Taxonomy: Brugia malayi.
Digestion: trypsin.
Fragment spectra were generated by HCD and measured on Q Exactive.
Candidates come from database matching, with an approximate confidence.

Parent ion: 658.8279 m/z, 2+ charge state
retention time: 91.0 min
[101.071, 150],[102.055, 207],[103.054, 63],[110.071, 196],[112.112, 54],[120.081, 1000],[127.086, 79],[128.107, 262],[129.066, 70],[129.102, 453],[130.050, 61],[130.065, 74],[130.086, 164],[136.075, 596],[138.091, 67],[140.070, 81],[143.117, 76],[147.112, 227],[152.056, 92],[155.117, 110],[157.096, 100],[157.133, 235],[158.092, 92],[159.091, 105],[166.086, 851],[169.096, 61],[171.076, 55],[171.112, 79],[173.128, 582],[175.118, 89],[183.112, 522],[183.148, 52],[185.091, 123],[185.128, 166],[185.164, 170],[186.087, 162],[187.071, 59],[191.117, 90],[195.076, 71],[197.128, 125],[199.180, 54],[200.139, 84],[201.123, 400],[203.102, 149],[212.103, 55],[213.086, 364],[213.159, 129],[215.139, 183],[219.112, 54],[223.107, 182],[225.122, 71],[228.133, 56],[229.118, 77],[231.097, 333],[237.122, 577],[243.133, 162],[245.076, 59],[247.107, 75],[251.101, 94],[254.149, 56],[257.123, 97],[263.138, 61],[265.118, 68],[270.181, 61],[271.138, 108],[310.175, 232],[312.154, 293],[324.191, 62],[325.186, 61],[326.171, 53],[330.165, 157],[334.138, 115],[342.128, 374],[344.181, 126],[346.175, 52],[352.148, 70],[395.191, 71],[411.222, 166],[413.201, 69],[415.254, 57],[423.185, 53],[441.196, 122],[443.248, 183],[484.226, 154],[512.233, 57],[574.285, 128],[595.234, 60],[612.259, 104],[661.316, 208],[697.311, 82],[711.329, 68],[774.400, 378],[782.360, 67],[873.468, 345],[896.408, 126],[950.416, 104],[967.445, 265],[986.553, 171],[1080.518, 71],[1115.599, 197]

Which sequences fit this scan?
VGNPDEVANAIAF 99%

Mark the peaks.
imm(F) (120.081) | y1 (166.086) | y2 (237.122) | a2 (129.102) | int PDE (342.128) | b10 (967.445) | imm(E) (102.055) | b9 (896.408) | int PDEV (441.196) | b3 (271.138) | b6 (612.259) | b10-NH3 (950.416) | b2 (157.096) | int ANA (257.123) | b11 (1080.518) | b7 (711.329) | b8 (782.360) | b6-NH3 (595.234) | int PDEVA (512.233) | y2-H2O (219.112)

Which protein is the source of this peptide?
Bm5221 (Bm5221, A0A0H5S023), residues 236 to 248.

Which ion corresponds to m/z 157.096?
m/z 157.096: b2, the first 2 residues (VG), charge 1+.

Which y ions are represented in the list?
y1 and y2.

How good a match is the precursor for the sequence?
+0.3 ppm, based on a calculated m/z of 658.8277.